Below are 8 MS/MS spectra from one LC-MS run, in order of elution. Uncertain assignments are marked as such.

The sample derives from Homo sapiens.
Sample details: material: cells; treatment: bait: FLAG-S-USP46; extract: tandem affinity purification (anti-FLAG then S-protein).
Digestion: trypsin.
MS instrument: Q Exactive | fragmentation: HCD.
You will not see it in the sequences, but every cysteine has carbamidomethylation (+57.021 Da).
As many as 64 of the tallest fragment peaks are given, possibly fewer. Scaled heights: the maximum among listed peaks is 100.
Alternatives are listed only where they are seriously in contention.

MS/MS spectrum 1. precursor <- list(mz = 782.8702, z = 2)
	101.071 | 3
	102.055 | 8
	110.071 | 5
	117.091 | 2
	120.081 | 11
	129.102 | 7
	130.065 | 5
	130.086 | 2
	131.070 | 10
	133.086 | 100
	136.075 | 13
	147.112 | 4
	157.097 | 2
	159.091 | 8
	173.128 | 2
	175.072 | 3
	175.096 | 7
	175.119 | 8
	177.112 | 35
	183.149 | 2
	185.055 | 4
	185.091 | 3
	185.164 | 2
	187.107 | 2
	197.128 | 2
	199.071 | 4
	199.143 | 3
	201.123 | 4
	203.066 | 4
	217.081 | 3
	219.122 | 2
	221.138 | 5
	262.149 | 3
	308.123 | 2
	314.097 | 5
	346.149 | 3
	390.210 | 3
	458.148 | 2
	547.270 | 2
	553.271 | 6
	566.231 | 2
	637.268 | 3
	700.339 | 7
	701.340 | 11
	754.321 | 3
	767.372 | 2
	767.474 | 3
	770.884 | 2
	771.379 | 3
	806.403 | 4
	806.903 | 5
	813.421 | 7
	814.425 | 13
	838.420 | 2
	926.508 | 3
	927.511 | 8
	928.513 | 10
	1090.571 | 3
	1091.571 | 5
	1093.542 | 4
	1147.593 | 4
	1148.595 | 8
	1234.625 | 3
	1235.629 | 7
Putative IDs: {"N[Deamidated]SESGYILFYQSR": "confident"}
Precursor neutral mass: 1563.726 Da
Annotated peaks:
175.119: y1 +R
262.149: y2 +S
390.210: y3 +Q
553.271: y4 +Y
700.339: y5 +F
813.421: y6 +L
926.508: y7 +I
203.066: b2 +N[Deamidated]S
185.055: b2-H2O
314.097: b3-H2O
458.148: b5-H2O
175.072: a2
101.071: imm Q
102.055: imm E
120.081: imm F
136.075: imm Y

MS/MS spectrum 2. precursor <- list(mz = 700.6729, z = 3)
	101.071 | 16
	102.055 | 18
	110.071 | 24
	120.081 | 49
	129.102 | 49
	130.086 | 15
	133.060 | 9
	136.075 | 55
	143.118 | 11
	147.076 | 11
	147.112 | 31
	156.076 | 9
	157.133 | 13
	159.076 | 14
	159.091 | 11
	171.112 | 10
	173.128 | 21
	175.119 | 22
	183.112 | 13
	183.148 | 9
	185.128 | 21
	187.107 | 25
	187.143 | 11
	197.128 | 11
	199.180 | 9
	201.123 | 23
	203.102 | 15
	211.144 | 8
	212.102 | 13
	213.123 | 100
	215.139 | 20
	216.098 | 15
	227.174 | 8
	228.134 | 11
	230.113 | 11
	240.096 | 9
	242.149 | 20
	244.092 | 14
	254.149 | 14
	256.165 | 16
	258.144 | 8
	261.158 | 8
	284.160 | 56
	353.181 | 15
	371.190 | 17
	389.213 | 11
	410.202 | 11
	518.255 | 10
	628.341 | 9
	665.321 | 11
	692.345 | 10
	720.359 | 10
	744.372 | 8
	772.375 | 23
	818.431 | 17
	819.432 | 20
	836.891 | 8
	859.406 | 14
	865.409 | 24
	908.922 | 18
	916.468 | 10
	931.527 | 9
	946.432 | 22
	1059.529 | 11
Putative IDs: {"[Formyl]-LAASGEGGLQELSGHFENQK": "fairly confident"}
Protein: Drebrin (DBN1, Q16643); Precursor neutral mass: 2098.997 Da
Annotated peaks:
147.112: y1 +K
389.213: y3 +NQ
518.255: y4 +E
665.321: y5 +F
859.406: y7 +GH
946.432: y8 +S
772.375: y14^2+
836.891: y15^2+ +E
865.409: y16^2+ +G
908.922: y17^2+ +S
213.123: b2 +[Formyl]-LA
284.160: b3 +A
371.190: b4 +S
129.102: y1-H2O
130.086: y1-NH3
258.144: y2-NH3
353.181: b4-H2O
410.202: b5-H2O
185.128: a2
256.165: a3
143.118: internal-GL-CO
159.076: internal-AS
171.112: internal-GL
173.128: internal-LS-CO
183.112: internal-LS-H2O
201.123: internal-LS
212.102: internal-AAS-H2O
216.098: internal-ASG
228.134: internal-GGL
230.113: internal-AAS
242.149: internal-LQ
244.092: internal-EN
101.071: imm Q
102.055: imm E
110.071: imm H
120.081: imm F

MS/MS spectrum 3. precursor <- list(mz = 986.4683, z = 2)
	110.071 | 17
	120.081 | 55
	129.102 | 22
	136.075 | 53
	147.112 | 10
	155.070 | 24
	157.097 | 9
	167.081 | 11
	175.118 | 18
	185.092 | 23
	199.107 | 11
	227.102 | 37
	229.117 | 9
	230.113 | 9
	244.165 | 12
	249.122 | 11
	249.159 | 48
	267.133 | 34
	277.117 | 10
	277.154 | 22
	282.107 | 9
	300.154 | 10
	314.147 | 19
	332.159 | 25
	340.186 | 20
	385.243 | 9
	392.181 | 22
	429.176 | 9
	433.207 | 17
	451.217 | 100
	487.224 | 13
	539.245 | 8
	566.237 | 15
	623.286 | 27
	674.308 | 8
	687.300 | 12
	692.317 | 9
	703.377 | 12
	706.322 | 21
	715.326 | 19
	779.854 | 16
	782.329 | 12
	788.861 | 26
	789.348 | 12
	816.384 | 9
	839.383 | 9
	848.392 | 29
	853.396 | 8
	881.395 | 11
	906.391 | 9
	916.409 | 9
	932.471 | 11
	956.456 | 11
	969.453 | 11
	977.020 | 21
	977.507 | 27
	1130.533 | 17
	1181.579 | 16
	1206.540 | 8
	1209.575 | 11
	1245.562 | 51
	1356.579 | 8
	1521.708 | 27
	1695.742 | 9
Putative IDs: {"YLPELM[Oxidation]AEKDSLDPSFT": "fairly confident"}
Precursor neutral mass: 1970.922 Da
Annotated peaks:
267.133: y2 +FT
451.217: y4 +PS
566.237: y5 +D
881.395: y8 +DSL
1209.575: y11 +AEK
1356.579: y12 +M[Oxidation]
848.392: y15^2+ +PEL
277.154: b2 +YL
1521.708: b13
853.396: b15^2+ +PS
249.122: y2-H2O
433.207: y4-H2O
839.383: y15-H2O^2+
816.384: b7-H2O
249.159: a2
314.147: internal-PSF-H2O
332.159: internal-PSF
340.186: internal-LPE
487.224: internal-PELM[Oxidation]
687.300: internal-PELM[Oxidation]AE
120.081: imm F
136.075: imm Y

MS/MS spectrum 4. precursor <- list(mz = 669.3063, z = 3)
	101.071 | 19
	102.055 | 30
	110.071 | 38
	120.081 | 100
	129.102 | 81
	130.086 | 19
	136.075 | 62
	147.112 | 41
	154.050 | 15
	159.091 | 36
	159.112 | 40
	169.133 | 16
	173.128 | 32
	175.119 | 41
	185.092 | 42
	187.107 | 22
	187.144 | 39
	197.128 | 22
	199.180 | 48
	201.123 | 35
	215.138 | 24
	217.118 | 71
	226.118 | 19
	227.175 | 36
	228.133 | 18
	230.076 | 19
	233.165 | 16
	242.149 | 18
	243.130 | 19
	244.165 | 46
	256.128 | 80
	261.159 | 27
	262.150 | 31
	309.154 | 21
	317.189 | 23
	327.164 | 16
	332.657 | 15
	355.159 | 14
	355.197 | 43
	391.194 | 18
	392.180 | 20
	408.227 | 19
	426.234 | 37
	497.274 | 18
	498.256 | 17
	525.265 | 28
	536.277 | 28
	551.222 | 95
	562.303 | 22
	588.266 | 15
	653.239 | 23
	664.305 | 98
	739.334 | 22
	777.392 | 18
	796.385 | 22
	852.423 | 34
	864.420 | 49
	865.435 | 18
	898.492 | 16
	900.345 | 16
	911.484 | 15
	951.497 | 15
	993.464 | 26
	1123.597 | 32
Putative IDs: {"NN[Deamidated]DALHM[Oxidation]SLESLICESR": "tentative", "N[Deamidated]NDALHM[Oxidation]SLESLICESR": "tentative"}
Protein: Unconventional myosin-VI (MYO6, Q9UM54); Precursor neutral mass: 2004.897 Da
Annotated peaks, taking the likeliest candidate:
175.119: y1 +R
262.150: y2 +S
391.194: y3 +E
551.222: y4 +C
664.305: y5 +I
332.657: y5^2+
777.392: y6 +L
864.420: y7 +S
993.464: y8 +E
739.334: y12^2+
230.076: b2 +NN[Deamidated]
900.345: b8
102.055: imm E
110.071: imm H

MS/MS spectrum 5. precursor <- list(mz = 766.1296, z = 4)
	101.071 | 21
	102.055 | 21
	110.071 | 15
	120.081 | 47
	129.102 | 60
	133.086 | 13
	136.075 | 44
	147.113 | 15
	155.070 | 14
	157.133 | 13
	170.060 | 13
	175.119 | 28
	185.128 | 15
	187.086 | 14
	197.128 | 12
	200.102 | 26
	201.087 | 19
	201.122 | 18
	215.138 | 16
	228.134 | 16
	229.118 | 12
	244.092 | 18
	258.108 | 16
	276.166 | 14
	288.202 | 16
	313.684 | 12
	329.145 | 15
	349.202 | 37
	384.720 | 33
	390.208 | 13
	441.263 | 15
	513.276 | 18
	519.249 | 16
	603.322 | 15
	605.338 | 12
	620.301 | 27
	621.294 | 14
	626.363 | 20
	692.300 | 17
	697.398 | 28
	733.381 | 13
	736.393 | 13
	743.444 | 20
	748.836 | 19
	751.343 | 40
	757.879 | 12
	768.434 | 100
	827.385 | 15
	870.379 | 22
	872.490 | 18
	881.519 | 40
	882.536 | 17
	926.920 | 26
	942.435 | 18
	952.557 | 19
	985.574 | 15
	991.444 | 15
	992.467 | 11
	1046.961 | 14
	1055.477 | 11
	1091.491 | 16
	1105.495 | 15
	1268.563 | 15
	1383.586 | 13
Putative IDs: {"RVEQIAAIAQELNELDYYDSHNVNTR": "confident"}
Protein: Alpha-actinin-4 (ACTN4, O43707); Precursor neutral mass: 3060.489 Da
Annotated peaks:
175.119: y1 +R
276.166: y2 +T
390.208: y3 +N
603.322: y5 +NV
942.435: y8 +DSH
1105.495: y9 +Y
1268.563: y10 +Y
1383.586: y11 +D
692.300: y11^2+
748.836: y12^2+ +L
870.379: y14^2+ +NE
926.920: y15^2+ +L
991.444: y16^2+ +E
1055.477: y17^2+ +Q
513.276: b4
626.363: b5 +I
313.684: b5^2+
697.398: b6 +A
349.202: b6^2+
768.434: b7 +A
384.720: b7^2+
881.519: b8 +I
441.263: b8^2+
952.557: b9 +A
605.338: b11^2+ +QE
1046.961: y17-NH3^2+
120.081: b2-NH3^2+
157.133: internal-IA-CO
185.128: internal-IA
200.102: internal-AQ
201.122: internal-VE-CO
228.134: internal-LN
229.118: internal-VE
244.092: internal-NE
258.108: internal-EQ
329.145: internal-AQE
101.071: imm Q
102.055: imm E
110.071: imm H
136.075: imm Y

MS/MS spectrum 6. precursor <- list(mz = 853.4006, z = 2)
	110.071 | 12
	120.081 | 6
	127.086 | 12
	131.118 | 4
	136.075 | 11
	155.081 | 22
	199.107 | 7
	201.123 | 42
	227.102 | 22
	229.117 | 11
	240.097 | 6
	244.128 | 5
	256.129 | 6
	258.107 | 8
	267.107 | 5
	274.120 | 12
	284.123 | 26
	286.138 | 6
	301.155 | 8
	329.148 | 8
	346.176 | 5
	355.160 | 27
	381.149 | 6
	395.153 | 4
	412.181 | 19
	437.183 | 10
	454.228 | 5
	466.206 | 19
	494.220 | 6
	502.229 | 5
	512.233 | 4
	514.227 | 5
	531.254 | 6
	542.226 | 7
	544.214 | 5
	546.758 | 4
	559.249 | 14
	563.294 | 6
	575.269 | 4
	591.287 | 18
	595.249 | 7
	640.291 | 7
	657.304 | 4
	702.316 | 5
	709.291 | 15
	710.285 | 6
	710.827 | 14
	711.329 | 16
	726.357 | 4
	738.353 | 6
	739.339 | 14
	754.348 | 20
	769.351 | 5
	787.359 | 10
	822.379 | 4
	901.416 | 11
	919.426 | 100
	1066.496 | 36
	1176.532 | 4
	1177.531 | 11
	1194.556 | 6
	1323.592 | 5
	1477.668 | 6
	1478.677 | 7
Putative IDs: {"DIGPEQFPINEHYF": "confident"}
Protein: Ubiquitin carboxyl-terminal hydrolase 46 (USP46, P62068); Precursor neutral mass: 1704.787 Da
Annotated peaks:
329.148: y2 +YF
466.206: y3 +H
595.249: y4 +E
709.291: y5 +N
822.379: y6 +I
919.426: y7 +P
1066.496: y8 +F
1194.556: y9 +Q
1323.592: y10 +E
710.827: y11^2+ +P
1477.668: y12 +G
739.339: y12^2+
229.117: b2 +DI
286.138: b3 +G
512.233: b5 +PE
640.291: b6 +Q
787.359: b7 +F
901.416: y7-H2O
1176.532: y9-H2O
1177.531: y9-NH3
702.316: y11-NH3^2+
494.220: b5-H2O
769.351: b7-H2O
201.123: a2
127.086: internal-GP-CO
155.081: internal-GP
199.107: internal-PE-CO
227.102: internal-PE
240.097: internal-EQ-H2O
258.107: internal-EQ
267.107: internal-EH
284.123: internal-GPE
355.160: internal-PEQ
381.149: internal-NEH
412.181: internal-GPEQ
454.228: internal-PINE
502.229: internal-PEQF
544.214: internal-NEHY
591.287: internal-PINEH
754.348: internal-PINEHY
110.071: imm H
120.081: imm F
136.075: imm Y
711.329: y11^2+ 13C
1478.677: y12 13C

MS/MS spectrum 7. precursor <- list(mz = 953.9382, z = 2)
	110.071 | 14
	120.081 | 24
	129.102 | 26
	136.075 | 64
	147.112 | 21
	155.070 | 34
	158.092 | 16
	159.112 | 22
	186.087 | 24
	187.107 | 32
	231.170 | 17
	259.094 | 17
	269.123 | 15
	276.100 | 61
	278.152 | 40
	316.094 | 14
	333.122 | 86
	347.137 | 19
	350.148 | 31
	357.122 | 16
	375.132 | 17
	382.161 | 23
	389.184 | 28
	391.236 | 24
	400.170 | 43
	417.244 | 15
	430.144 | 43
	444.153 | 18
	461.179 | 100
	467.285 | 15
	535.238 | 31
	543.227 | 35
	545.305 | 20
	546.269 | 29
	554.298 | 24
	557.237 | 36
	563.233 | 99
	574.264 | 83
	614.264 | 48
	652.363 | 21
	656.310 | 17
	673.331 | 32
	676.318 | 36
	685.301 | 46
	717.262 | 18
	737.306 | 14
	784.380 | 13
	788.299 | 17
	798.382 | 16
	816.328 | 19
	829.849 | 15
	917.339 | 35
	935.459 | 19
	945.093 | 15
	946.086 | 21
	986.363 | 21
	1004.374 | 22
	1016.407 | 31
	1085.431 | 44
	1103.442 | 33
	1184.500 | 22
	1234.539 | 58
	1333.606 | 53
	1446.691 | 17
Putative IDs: {"NAM[Oxidation]QIVGFMDHEAESVL": "fairly confident"}
Protein: Unconventional myosin-Ib (MYO1B, O43795); Precursor neutral mass: 1905.862 Da
Annotated peaks:
231.170: y2 +VL
784.380: y7
1234.539: y11
1333.606: y12 +V
1446.691: y13 +I
186.087: b2 +NA
333.122: b3 +M[Oxidation]
461.179: b4 +Q
574.264: b5 +I
673.331: b6 +V
269.123: b3-CH4SO
316.094: b3-NH3
444.153: b4-NH3
557.237: b5-NH3
656.310: b6-NH3
829.849: b15-H2O^2+
158.092: a2
546.269: a5
347.137: internal-AM[Oxidation]Q
389.184: internal-M[Oxidation]QI
110.071: imm H
120.081: imm F

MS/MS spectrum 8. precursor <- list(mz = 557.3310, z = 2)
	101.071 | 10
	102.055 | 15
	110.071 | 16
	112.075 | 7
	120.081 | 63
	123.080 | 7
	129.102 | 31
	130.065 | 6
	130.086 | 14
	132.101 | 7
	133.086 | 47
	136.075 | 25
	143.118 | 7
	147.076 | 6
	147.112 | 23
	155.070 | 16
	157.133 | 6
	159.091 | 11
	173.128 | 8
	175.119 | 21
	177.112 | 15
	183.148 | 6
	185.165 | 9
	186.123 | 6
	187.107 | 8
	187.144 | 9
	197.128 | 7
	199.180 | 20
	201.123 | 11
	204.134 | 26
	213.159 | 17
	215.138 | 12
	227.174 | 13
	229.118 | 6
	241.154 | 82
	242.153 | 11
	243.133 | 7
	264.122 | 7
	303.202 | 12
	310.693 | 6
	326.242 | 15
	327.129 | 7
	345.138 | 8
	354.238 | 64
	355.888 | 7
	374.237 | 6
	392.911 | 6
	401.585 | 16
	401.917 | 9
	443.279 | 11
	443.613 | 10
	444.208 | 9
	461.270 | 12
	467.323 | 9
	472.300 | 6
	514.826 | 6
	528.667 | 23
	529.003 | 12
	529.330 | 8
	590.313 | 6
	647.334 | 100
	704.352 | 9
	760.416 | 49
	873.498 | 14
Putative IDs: {"[Formyl]-LVLLGESAVGK": "fairly confident"}
Precursor neutral mass: 1112.647 Da
Annotated peaks:
147.112: y1 +K
204.134: y2 +G
303.202: y3 +V
374.237: y4 +A
461.270: y5 +S
590.313: y6 +E
647.334: y7 +G
760.416: y8 +L
873.498: y9 +L
241.154: b2 +[Formyl]-LV
354.238: b3 +L
467.323: b4 +L
129.102: y1-H2O
130.086: y1-NH3
186.123: y2-H2O
187.107: y2-NH3
213.159: a2
326.242: a3
199.180: internal-LL-CO
227.174: internal-LL
345.138: internal-GESA
102.055: imm E